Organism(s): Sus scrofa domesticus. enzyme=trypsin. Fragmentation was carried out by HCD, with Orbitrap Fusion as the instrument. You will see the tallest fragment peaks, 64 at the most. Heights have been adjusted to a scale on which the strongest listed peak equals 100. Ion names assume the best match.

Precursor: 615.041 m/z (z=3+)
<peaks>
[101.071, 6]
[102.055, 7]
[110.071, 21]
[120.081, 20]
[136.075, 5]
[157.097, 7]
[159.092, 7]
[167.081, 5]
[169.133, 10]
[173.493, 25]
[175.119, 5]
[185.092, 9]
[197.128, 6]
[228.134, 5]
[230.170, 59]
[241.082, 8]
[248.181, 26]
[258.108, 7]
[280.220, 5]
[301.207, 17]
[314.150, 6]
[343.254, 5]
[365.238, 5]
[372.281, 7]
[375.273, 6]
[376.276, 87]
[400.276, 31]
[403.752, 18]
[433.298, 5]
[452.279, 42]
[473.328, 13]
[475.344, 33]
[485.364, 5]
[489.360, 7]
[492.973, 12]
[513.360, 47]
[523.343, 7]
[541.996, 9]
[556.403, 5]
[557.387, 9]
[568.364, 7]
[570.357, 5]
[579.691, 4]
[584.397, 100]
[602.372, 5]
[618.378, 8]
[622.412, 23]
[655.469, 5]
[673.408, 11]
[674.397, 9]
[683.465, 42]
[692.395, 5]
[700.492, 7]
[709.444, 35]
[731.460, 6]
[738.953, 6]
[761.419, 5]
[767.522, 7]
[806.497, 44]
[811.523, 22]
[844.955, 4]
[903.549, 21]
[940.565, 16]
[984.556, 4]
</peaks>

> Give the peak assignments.
immonium Q	101.071
immonium E	102.055
immonium F	120.081
internal PS-CO	157.097
internal PS-H2O	167.081
internal PS	185.092
internal VQ	228.134
intact tag	230.170
internal QE	258.108
b(1)	301.207
a(2)	372.281
y(1)	376.276
b(2)	400.276
y(5)^2+	403.752
y(6)^2+	452.279
y(2)	475.344
a(3)	485.364
b(3)	513.360
a(4)	556.403
b(4)	584.397
y(3)	622.412
a(5)	655.469
b(5)	683.465
y(4)	709.444
y(5)	806.497
b(6)	811.523
y(6)	903.549
b(7)	940.565

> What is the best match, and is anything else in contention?
(tmt)-AVLAVQEPPSFVK(tmt)
Match probability: 99%